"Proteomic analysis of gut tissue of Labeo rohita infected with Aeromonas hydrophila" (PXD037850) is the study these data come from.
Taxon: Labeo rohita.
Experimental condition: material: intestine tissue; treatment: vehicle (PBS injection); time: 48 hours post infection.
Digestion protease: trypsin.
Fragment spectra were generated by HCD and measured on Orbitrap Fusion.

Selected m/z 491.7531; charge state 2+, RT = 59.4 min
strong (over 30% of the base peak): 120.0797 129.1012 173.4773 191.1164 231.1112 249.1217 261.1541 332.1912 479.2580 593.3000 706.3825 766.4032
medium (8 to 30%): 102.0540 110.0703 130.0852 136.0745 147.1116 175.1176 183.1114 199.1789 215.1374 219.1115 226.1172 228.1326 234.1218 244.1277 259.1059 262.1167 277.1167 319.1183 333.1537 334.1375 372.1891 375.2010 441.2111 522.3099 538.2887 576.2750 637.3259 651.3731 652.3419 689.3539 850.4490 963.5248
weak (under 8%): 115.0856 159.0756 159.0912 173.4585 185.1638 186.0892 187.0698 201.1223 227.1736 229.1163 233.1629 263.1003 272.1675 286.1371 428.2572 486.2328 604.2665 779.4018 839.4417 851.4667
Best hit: EFLNFANK
Match probability: 99%
Mods: none
Monoisotopic mass: 981.4920 Da
Intensity explained: 57%
Bonds covered: 6 of 7
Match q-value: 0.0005
Observed mass: 981.492 Da
Order not shown by the fragments: E1-F2
Identified fragments: 102.0540 (a1), 120.0797 (Imm-F), 129.1012 (y1-H2O), 130.0852 (y1-NH3), 147.1116 (y1), 191.1164 (int. FA-CO), 219.1115 (int. FA), 228.1326 (int. LN), 234.1218 (int. NF-CO), 244.1277 (y2-NH3), 249.1217 (a2), 259.1059 (b2-H2O), 261.1541 (y2), 262.1167 (int. NF), 277.1167 (b2), 332.1912 (y3), 333.1537 (int. NFA), 372.1891 (b3-H2O), 375.2010 (int. FLN), 479.2580 (y4), 486.2328 (b4-H2O), 576.2750 (y5-NH3), 593.3000 (y5), 689.3539 (y6-NH3), 706.3825 (y6)